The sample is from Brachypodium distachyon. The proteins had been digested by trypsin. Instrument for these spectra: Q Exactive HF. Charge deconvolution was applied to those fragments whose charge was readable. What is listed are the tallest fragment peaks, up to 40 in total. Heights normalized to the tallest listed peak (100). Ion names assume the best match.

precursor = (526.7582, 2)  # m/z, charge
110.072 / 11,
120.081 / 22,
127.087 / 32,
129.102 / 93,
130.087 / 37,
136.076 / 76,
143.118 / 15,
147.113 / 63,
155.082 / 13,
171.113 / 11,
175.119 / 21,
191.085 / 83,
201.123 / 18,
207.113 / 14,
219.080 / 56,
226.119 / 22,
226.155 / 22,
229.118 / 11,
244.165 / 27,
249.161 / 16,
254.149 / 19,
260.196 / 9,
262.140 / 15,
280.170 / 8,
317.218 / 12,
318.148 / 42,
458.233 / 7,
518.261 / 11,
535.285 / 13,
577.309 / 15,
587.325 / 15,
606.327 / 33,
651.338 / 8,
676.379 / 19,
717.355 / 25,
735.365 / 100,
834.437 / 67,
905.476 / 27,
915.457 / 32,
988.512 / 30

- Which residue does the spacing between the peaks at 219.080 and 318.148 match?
  The gap comes to 99.068. The residue that fits is valine (V), residue mass 99.068.

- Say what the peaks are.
  147.113: y1 +K
260.196: y2 +L
317.218: y3 +G
535.285: y4 +W[Dioxidation]
606.327: y5 +A
735.365: y6 +E
834.437: y7 +V
905.476: y8 +A
219.080: b2 +M[Oxidation]A
318.148: b3 +V
129.102: y1-H2O
130.087: y1-NH3
518.261: y4-NH3
717.355: y6-H2O
155.082: b2-CH4SO
254.149: b3-CH4SO
191.085: a2
143.118: int AV-CO
171.113: int AV
201.123: int VE-CO
229.118: int VE

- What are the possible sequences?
  M[Oxidation]AVEAW[Dioxidation]GLK
How sure: 90%
Alternatives: none in contention

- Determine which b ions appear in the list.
  b2 and b3.

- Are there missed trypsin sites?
  None present.

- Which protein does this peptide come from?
  Aminotransferase class V domain-containing protein (BRADI_3g39750v3, A0A0Q3FGU5), residues 394 to 402.